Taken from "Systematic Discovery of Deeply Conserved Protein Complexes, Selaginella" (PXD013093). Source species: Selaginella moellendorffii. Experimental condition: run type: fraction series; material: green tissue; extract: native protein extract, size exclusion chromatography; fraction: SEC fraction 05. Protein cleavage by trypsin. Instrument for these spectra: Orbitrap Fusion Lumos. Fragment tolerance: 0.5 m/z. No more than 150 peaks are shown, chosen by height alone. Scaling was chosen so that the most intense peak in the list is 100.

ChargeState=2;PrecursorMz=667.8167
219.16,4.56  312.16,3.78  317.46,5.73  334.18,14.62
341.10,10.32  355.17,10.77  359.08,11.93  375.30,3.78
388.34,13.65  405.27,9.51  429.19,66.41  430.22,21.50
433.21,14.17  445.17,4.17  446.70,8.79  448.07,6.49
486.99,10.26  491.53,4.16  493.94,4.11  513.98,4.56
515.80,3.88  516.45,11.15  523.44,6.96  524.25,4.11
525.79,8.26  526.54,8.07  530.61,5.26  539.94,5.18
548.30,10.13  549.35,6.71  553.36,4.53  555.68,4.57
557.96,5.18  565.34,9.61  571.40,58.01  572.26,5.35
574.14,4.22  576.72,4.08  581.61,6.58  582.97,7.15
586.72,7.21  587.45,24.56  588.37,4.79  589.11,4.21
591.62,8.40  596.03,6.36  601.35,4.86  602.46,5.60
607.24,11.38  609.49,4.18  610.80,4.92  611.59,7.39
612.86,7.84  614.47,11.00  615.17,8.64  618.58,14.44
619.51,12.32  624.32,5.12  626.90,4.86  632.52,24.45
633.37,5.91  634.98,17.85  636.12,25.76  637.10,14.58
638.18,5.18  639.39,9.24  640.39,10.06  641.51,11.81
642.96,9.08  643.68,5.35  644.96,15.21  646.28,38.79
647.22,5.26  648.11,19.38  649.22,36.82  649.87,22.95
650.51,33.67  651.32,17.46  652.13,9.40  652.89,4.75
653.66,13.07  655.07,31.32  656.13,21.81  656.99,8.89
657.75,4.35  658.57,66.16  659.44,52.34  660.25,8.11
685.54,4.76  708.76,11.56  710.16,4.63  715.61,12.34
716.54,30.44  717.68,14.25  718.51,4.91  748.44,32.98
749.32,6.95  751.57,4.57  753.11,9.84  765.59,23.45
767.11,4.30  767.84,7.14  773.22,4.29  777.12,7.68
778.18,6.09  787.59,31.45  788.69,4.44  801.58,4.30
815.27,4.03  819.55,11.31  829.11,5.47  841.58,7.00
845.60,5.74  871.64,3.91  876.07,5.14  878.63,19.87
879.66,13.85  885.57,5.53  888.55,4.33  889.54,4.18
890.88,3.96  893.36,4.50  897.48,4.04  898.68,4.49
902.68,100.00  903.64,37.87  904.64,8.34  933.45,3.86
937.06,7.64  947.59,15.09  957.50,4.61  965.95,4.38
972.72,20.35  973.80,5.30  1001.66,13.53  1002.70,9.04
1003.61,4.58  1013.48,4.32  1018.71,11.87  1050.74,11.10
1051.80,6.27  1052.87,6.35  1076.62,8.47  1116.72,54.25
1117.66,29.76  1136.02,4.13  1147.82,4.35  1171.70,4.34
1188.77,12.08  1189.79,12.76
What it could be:
1. AM[Oxidation]DVDAEAQAGLK | very high, 99%
Modified residues: oxidation on M2 | Precursor mass error: +0.3 ppm | Explained intensity: 34% | Precursor neutral mass: 1333.619 Da | Stretches of unproven order: G11-L12
Fragment ions: {"219.16": "b2", "317.46": "y3", "334.18": "b3", "359.08": "y7²⁺", "388.34": "y4", "405.27": "a4", "433.21": "b4", "516.45": "y5", "548.30": "b5", "587.45": "y6", "588.37": "y6+i", "601.35": "b6-H2O", "632.52": "y12²⁺", "658.57": "parent-H2O²⁺", "716.54": "y7", "717.68": "y7+i", "748.44": "b7", "749.32": "b7+i", "787.59": "y8", "788.69": "y8+i", "819.55": "b8", "885.57": "y9-NH3", "902.68": "y9", "903.64": "y9+i", "947.59": "b9", "1001.66": "y10", "1002.70": "y10+i", "1116.72": "y11", "1117.66": "y11+i", "1171.70": "b12-NH3", "1188.77": "b12"}